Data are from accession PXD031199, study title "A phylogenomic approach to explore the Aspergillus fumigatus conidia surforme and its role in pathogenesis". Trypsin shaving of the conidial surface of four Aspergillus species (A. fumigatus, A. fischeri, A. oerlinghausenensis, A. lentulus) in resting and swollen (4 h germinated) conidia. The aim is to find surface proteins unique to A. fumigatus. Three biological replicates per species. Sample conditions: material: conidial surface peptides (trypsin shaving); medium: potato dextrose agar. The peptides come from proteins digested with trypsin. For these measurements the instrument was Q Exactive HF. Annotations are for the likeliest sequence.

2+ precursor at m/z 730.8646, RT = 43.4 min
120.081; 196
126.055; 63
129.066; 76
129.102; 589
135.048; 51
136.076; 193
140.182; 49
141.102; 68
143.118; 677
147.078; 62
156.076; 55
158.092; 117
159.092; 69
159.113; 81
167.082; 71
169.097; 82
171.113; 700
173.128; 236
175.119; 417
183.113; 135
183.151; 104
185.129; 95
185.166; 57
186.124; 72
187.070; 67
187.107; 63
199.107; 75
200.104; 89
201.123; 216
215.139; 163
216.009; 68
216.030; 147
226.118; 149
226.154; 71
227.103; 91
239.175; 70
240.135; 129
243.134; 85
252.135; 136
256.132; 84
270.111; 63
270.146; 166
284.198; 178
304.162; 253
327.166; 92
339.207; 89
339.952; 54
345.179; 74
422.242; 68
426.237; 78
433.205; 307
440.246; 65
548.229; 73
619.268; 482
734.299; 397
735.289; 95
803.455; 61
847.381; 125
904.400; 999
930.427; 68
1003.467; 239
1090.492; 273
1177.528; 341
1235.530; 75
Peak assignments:
143.118: a2
158.092: y1-17
159.113: int(SV-28)
169.097: int(SV-18)
171.113: b2
173.128: int(LS-28)
175.119: y1
183.113: int(LS-18)
187.070: int(DA)
187.107: int(SV)
201.123: int(LS)
284.198: b3
304.162: y2
433.205: y3
440.246: b5-18
548.229: y4
619.268: y5
734.299: y6
847.381: y7
904.400: y8
1003.467: y9
1090.492: y10
1177.528: y11
Hits:
- AVLSSVGIDADEER 0.99
Molecular formula: C60H101N17O25 | Monoisotopic mass: 1459.7155 Da | Share of listed intensity explained: 61% | Bond coverage: 12 of 13 | Observed mass: 1459.715 Da | Order not fixed by the main ion series: A1-V2